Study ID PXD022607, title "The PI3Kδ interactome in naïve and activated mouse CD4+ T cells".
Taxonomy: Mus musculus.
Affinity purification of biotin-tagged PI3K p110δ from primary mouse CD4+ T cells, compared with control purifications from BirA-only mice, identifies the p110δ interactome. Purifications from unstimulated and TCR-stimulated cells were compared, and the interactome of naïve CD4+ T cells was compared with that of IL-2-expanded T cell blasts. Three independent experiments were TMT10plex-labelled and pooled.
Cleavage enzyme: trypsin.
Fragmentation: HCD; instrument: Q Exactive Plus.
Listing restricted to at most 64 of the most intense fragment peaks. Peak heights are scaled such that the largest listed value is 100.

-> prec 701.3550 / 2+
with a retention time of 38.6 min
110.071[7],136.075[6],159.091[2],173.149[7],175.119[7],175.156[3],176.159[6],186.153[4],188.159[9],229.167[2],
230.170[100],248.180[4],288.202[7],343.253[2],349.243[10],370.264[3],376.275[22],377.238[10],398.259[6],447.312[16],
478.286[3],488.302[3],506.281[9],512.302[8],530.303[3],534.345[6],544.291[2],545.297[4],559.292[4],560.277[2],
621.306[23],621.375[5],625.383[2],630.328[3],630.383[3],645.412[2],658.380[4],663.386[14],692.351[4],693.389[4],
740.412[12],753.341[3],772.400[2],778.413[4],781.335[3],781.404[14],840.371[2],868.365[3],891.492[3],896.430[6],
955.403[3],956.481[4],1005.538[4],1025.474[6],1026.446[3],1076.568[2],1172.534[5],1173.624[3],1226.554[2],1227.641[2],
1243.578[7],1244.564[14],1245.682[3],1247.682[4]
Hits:
* [TMT6plex]-FEDC[Carbamidomethyl]SSAK[TMT6plex]: 99%
Monoisotopic mass: 1400.7012 Da; Error: -4.1 ppm; Share of listed intensity explained: 55%; Cleavages seen: 7 of 7; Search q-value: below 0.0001; Species: Mus musculus; Observed mass: 1400.695 Da; Order not fixed by the main ion series: none
Peak identities:
cleaved tag	230.170
a1+	349.243
y1+	376.275
b1+	377.238
y2+	447.312
a2+	478.286
b2+	506.281
y3+	534.345
b3+	621.306
y4+	621.375
precursor-H2O++	692.351
a4+	753.341
b4+	781.335
y5+	781.404
a5+	840.371
b5+	868.365
y6+	896.430
b6+	955.403
y7+	1025.474
b7+	1026.446